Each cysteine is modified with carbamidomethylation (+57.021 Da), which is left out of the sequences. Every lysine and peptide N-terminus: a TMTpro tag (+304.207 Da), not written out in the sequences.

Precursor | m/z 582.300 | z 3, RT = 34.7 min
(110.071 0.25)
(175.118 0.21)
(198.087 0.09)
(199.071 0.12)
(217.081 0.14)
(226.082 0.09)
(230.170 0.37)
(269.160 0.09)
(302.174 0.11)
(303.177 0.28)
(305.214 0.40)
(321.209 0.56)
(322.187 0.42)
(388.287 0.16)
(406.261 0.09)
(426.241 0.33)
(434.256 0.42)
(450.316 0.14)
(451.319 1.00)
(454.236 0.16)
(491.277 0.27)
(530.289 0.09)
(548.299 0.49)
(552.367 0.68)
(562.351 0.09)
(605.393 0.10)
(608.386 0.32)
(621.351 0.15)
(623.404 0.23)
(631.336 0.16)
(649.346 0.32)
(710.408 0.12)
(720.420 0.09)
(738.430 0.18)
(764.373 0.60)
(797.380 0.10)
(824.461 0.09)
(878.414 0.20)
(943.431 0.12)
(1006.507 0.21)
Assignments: 451.319 y1 | 552.367 y2 | 623.404 y3 | 738.430 y4 | 434.256 b1 | 491.277 b2 | 548.299 b3 | 649.346 b4 | 764.373 b5 | 878.414 b6 | 605.393 y3-H2O | 720.420 y4-H2O | 530.289 b3-H2O | 631.336 b4-H2O | 406.261 a1 | 621.351 a4 | 199.071 internal TD-H2O | 217.081 internal TD | 305.214 tag ion
Assignment: EGGTDNEDATK
Confidence: confident
Other candidates: none in contention
Modifications: only the fixed ones
Chemical formula: C59[13C]14H119N15[15N]4O29
Share of listed intensity explained: 57%
Cleavages seen: 10 of 10
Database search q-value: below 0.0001
Protein: Cingulin-like protein 1 (Cgnl1, Q6AW69)
Position in protein: 561-571
Stretches of unproven order: none

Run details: The material is from Mus musculus. Sample conditions: material: chondrocytes; extract: total protein (unenriched); fraction: 09. Peptides were generated by digestion with trypsin. Instrument | Orbitrap Fusion Lumos.